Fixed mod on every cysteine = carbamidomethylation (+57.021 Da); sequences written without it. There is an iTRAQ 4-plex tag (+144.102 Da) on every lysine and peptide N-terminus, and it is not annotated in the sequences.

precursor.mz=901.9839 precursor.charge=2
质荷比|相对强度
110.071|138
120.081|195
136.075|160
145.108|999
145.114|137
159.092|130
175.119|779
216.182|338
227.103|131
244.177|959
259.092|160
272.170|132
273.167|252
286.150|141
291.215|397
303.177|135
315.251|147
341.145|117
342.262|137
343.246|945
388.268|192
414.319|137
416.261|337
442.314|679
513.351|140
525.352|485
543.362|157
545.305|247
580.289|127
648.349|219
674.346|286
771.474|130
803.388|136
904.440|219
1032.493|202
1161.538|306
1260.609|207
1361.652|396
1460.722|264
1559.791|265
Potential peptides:
1) VVVTVEQTEEELQR, confident, 99%
PTMs: only the fixed ones
Formula: C74[13C]3H131N20[15N]O28
Theoretical neutral mass: 1801.9543 Da
Precursor error: -0.6 ppm
Matched intensity: 78%
Backbone bonds with an ion: 13 of 13
Protein match: Serine palmitoyltransferase 1 (Sptlc1, O35704)
Protein positions: 446-459
Species: Mus musculus
Neutral mass: 1801.953 Da
Order not fixed by the main ion series: none
Annotation:
m/z 145.11: whole tag
m/z 175.12: y1
m/z 216.18: a1
m/z 244.18: b1
m/z 259.09: int EE
m/z 286.15: y2-NH3
m/z 303.18: y2
m/z 315.25: a2
m/z 343.25: b2
m/z 414.32: a3
m/z 416.26: y3
m/z 442.31: b3
m/z 525.35: b4-H2O
m/z 543.36: b4
m/z 545.31: y4
m/z 674.35: y5
m/z 771.47: b6
m/z 803.39: y6
m/z 904.44: y7
m/z 1032.49: y8
m/z 1161.54: y9
m/z 1260.61: y10
m/z 1361.65: y11
m/z 1460.72: y12
m/z 1559.79: y13

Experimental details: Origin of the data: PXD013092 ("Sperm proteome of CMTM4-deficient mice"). Organism: Mus musculus. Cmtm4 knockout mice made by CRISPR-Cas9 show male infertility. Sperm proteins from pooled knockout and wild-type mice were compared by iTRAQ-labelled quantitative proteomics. Recorded for this sample: material: sperm; itraq mix: Cmtm4 knockout and wild type. The digesting enzyme was trypsin. Instrument used: Q Exactive.